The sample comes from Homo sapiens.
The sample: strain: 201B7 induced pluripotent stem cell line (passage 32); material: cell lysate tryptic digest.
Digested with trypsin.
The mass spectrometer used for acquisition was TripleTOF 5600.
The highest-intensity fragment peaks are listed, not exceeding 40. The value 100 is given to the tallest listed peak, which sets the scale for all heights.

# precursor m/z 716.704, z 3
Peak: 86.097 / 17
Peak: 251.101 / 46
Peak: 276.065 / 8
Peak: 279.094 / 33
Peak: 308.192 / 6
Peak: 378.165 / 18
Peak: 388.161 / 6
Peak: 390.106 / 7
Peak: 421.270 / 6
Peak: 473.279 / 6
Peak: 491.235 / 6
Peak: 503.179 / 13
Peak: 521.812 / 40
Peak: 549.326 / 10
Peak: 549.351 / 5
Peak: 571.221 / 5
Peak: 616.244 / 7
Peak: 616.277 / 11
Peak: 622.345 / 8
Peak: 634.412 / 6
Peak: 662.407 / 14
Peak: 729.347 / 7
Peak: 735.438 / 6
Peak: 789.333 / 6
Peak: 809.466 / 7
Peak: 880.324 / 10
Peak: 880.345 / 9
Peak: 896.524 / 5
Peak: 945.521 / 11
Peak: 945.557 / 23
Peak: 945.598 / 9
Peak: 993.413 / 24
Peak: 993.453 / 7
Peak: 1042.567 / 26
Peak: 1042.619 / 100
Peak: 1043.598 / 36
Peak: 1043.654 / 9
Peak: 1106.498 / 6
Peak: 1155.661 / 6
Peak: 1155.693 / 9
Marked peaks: 86.097 L/I immonium, 251.101 a2, 279.094 b2, 308.192 int LPP, 378.165 b3, 388.161 int C(cam)NI, 390.106 int DC(cam)N, 473.279 y8++, 491.235 b4, 521.812 y9++, 622.345 y5, 735.438 y6, 880.345 b7, 945.557 y8, 993.453 b8, 1042.619 y9, 1106.498 b9, 1155.693 y10
Match: DYVLDC(cam)NILPPLLQLFSK [90%]
Modifications: carbamidomethylation on C6
Cleavages seen: 9 of 17
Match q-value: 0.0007
Protein: Importin subunit alpha-5 (KPNA1, P52294)
Protein positions: 205-222
Neutral mass: 2147.090 Da
Residues whose order the peaks leave open: D1-Y2, D5-N7, P11-L12, Q14-K18